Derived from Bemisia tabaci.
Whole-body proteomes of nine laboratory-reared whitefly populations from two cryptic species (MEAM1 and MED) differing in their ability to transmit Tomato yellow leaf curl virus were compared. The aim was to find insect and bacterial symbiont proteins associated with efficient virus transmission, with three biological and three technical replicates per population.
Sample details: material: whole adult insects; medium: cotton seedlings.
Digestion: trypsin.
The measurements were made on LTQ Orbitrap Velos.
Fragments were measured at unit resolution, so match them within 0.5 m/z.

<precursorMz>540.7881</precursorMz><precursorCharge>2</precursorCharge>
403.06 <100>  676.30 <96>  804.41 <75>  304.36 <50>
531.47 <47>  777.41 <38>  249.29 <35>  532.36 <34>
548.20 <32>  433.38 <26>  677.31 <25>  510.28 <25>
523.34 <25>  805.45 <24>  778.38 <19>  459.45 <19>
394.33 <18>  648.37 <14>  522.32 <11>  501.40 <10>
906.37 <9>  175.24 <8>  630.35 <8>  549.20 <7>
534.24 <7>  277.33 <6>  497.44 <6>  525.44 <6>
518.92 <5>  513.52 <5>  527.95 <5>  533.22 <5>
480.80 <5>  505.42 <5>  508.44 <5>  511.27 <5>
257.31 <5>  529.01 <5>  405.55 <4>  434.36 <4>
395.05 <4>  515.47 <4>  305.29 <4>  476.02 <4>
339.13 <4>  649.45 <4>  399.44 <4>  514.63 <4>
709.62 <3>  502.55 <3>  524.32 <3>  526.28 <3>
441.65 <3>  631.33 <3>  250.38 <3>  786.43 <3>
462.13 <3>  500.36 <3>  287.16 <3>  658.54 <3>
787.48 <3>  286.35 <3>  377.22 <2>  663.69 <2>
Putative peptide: YIKKDEER
Certainty: very high, 99%
Modified residues: none
Molecular formula: C47H77N13O16
Calculated monoisotopic mass: 1079.5611 Da
Precursor error: +0.5 ppm
Intensity explained: 71%
Species: Bemisia tabaci
Measured neutral mass: 1079.562 Da
Interpreted peaks:
403.06 <100>(y6 2+)  676.30 <96>(y5)  804.41 <75>(y6)  304.36 <50>(y2)
531.47 <47>(precursor-H2O 2+)  777.41 <38>(b6)  249.29 <35>(a2)  532.36 <34>(?)
548.20 <32>(y4)  433.38 <26>(y3)  677.31 <25>(y5 isotope)  510.28 <25>(?)
523.34 <25>(?)  805.45 <24>(y6 isotope)  778.38 <19>(b6 isotope)  459.45 <19>(y7 2+)
394.33 <18>(?)  648.37 <14>(b5)  522.32 <11>(?)  501.40 <10>(?)
906.37 <9>(b7)  175.24 <8>(y1)  630.35 <8>(b5-H2O)  549.20 <7>(y4 isotope)
534.24 <7>(?)  277.33 <6>(?)  497.44 <6>(?)  525.44 <6>(?)
518.92 <5>(?)  513.52 <5>(?)  527.95 <5>(?)  533.22 <5>(?)
480.80 <5>(?)  505.42 <5>(?)  508.44 <5>(?)  511.27 <5>(?)
257.31 <5>(?)  529.01 <5>(?)  405.55 <4>(?)  434.36 <4>(y3 isotope)
395.05 <4>(?)  515.47 <4>(?)  305.29 <4>(?)  476.02 <4>(?)
339.13 <4>(?)  649.45 <4>(b5 isotope)  399.44 <4>(?)  514.63 <4>(?)
709.62 <3>(?)  502.55 <3>(?)  524.32 <3>(?)  526.28 <3>(?)
441.65 <3>(?)  631.33 <3>(?)  250.38 <3>(?)  786.43 <3>(y6-H2O)
462.13 <3>(?)  500.36 <3>(?)  287.16 <3>(y2-NH3)  658.54 <3>(?)
787.48 <3>(?)  286.35 <3>(?)  377.22 <2>(a3)  663.69 <2>(?)